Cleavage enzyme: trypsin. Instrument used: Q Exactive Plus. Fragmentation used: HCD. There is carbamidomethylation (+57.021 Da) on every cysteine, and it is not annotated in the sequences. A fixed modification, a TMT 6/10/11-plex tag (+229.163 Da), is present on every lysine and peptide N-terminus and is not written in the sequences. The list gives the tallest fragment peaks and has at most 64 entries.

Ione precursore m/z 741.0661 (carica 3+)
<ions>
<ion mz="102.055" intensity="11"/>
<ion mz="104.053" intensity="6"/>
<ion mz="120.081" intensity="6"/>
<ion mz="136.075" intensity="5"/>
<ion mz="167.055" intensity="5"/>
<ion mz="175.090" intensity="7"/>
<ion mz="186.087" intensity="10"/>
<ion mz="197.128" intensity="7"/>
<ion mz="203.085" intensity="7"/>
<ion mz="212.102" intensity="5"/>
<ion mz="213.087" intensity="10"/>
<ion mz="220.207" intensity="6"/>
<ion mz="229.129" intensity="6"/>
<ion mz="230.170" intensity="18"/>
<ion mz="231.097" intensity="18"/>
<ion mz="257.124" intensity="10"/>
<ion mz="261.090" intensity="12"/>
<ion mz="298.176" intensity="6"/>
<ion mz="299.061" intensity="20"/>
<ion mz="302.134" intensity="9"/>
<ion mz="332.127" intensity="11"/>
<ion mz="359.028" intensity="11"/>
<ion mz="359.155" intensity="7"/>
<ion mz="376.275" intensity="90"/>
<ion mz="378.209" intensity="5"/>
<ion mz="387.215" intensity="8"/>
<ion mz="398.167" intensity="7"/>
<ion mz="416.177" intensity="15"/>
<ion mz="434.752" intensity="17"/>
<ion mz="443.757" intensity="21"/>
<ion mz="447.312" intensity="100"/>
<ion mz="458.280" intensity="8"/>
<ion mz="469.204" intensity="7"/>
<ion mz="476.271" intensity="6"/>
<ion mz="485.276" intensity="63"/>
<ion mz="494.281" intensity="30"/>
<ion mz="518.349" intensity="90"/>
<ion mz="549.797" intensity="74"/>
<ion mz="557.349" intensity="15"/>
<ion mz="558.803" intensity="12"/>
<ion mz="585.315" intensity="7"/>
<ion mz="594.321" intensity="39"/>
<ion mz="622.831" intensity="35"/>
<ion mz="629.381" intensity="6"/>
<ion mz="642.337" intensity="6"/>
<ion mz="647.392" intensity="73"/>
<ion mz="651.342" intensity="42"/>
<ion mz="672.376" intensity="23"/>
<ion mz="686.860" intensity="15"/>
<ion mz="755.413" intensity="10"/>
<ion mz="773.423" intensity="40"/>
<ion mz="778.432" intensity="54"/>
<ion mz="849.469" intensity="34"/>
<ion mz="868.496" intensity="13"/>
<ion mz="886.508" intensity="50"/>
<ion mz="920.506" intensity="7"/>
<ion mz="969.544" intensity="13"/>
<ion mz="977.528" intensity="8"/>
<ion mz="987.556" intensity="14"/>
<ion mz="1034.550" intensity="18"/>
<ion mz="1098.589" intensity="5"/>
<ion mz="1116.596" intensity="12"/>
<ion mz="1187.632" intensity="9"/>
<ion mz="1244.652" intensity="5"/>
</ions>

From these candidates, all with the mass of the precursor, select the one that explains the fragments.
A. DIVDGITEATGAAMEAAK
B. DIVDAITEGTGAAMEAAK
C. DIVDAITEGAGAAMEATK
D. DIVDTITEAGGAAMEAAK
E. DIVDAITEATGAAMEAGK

Which one? D, DIVDTITEAGGAAMEAAK. Matches (b and y ions) = 12 for A, 12 for B, 4 for C, 18 for D and 4 for E.

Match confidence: 0.99
Identified fragments:
447.312 → y2
376.275 → y1
518.349 → y3
647.392 → y4
778.432 → y5
886.508 → b6
773.423 → b5
849.469 → y6
672.376 → b4
230.170 → tag ion
231.097 → TE internal
1034.550 → y9
557.349 → b3
987.556 → b7
969.544 → b7-H2O
868.496 → b6-H2O
261.090 → ME internal
1116.596 → b8
102.055 → E immonium
332.127 → AME internal
186.087 → AGG internal
755.413 → b5-H2O
257.124 → AGGA internal
213.087 → TE-H2O internal
1187.632 → b9
302.134 → TEA internal
458.280 → b2
977.528 → y8
203.085 → AM internal
175.090 → AM-CO internal
359.155 → TEAG internal
920.506 → y7
104.053 → M immonium
629.381 → y4-H2O
1244.652 → b10
1098.589 → b8-H2O